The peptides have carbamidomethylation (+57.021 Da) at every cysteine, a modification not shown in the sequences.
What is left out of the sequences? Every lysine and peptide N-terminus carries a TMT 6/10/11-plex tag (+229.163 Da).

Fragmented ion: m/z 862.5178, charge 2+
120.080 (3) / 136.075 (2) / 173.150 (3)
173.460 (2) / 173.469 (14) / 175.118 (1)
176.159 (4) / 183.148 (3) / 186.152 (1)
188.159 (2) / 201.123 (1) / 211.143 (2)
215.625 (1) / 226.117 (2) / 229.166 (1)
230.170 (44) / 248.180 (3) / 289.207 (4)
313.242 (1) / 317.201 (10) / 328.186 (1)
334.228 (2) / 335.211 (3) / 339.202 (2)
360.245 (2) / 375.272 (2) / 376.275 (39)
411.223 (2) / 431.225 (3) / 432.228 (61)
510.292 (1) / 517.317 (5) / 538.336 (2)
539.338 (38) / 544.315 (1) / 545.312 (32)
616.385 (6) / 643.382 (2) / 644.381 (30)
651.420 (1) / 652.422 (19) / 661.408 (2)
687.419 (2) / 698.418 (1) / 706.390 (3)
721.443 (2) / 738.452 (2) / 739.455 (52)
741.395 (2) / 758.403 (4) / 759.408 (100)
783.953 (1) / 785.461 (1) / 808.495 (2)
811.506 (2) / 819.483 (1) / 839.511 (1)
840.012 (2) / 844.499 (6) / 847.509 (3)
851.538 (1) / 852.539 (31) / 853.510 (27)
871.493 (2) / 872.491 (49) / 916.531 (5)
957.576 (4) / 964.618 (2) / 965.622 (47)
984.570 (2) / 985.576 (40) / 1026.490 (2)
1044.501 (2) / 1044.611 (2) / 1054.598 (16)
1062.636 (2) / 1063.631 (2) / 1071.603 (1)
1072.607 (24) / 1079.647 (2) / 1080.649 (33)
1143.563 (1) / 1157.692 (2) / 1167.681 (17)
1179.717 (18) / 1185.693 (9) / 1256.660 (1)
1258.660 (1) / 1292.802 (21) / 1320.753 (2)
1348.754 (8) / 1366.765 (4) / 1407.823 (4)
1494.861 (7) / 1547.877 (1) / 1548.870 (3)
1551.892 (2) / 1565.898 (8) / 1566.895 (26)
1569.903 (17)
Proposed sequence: SDLVDLLSLYK (prob. 0.99)
Modified residues: only the fixed ones | Elemental formula: C74[13C]8H136N14[15N]2O23 | Monoisotopic mass: 1723.0173 Da | Matched intensity: 81% | Bonds covered: 10 of 10 | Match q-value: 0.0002 | Protein: homocitrate synthase (CTHT_0044760, G0S969) | Location: 176-186 | Residues whose order the peaks leave open: none
Marked peaks:
- b_5, 759.408
- b_2, 432.228
- y_4, 739.455
- b_6, 872.491
- y_6, 965.622
- tag ion, 230.170
- b_7, 985.576
- y_1, 376.275
- y_2, 539.338
- y_7, 1080.649
- b_3, 545.312
- y_5, 852.539
- b_4, 644.381
- parent-H2O++, 853.510
- b_8, 1072.607
- y_9, 1292.802
- y_3, 652.422
- y_8, 1179.717
- b_9-H2O, 1167.681
- b_8-H2O, 1054.598
- b_1, 317.201
- b_9, 1185.693
- b_10, 1348.754
- a_4, 616.385
- a_6, 844.499
- a_3, 517.317
- a_7, 957.576
- y_10, 1407.823
- a_1, 289.207
- a_9, 1157.692
- imm Y, 136.075
- a_10, 1320.753
- y_4-H2O, 721.443
- y_7-NH3, 1063.631
- b_5-H2O, 741.395
- a_8, 1044.611
- y_7-H2O, 1062.636
- internal LS, 201.123
- internal DLV, 328.186

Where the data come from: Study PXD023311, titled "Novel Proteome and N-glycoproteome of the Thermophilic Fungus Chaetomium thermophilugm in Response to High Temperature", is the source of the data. Sample source (organism): Thermochaetoides thermophila. Recorded for this sample: strain: CGMCC 3.17990; material: mycelium; medium: CCM medium; time: 3 days growth; temperature: 30, 50 and 55 °C mixed in one TMT set; fraction: 15. Proteins were cut into peptides with trypsin. Fragmentation by HCD; spectra measured on Q Exactive Plus.